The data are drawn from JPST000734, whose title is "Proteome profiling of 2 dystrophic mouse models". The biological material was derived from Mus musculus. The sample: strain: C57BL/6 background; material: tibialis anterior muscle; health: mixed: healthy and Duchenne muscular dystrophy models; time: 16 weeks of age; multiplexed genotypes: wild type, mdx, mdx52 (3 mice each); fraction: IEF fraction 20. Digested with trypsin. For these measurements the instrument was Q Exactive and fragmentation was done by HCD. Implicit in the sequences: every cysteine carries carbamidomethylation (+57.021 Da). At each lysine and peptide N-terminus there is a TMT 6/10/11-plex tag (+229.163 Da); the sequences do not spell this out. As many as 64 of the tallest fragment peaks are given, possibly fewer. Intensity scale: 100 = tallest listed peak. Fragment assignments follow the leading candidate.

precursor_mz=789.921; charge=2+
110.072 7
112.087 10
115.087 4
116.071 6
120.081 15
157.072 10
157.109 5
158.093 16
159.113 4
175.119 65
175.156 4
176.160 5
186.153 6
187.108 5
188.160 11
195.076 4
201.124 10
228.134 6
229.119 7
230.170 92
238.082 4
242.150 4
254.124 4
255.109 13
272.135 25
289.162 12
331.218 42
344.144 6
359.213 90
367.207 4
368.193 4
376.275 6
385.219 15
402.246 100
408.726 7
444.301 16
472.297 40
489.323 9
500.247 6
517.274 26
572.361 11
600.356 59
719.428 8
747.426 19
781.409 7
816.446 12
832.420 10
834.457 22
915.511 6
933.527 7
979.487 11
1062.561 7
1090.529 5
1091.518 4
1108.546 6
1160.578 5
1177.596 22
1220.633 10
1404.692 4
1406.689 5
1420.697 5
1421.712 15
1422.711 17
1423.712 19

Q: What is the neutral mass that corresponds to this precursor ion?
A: 1577.827 Da, calculated as (m/z − 1.00728) × 2.

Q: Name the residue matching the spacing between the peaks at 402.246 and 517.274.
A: The interval measures 115.028 and matches aspartate (D), residue mass 115.027.

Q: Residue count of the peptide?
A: It contains 11 residues.

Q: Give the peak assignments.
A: 402.246 [y_3]; 230.170 [tag ion]; 359.213 [b_1]; 175.119 [y_1]; 600.356 [b_3]; 331.218 [a_1]; 472.297 [b_2]; 517.274 [y_4]; 272.135 [y_2-NH3]; 1177.596 [b_8]; 834.457 [b_5]; 747.426 [b_4]; 158.093 [y_1-NH3]; 444.301 [a_2]; 385.219 [y_3-NH3]; 120.081 [imm. F]; 289.162 [y_2]; 816.446 [b_5-H2O]; 979.487 [y_8]; 572.361 [a_3]; 201.124 [int(VE-CO)]; 832.420 [y_7]; 112.087 [imm. R-NH3]; 1220.633 [y_10]; 719.428 [a_4]; 229.119 [int(VE)]; 933.527 [b_6]; 1062.561 [b_7]; 781.409 [parent-NH3^2]; 915.511 [b_6-H2O]; 228.134 [int(IN)]; 344.144 [int(VED)]; 500.247 [y_4-NH3]; 157.109 [y_1-H2O]; 1160.578 [b_8-NH3]; 187.108 [int(SV)]; 159.113 [int(SV-CO)]; 242.150 [int(LQ)]

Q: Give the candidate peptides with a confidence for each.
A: ELQFSVEDINR (99%)

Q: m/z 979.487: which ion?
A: The signal at m/z 979.487 corresponds to y_8, namely the last 8 residues (FSVEDINR), charge 1+.

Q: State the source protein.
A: Ankyrin-1 (Ank1, Q02357), residues 1420 to 1430.

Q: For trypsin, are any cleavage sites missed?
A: No missed cleavages.

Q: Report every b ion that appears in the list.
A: b1, b2, b3, b4, b5, b6, b7 and b8.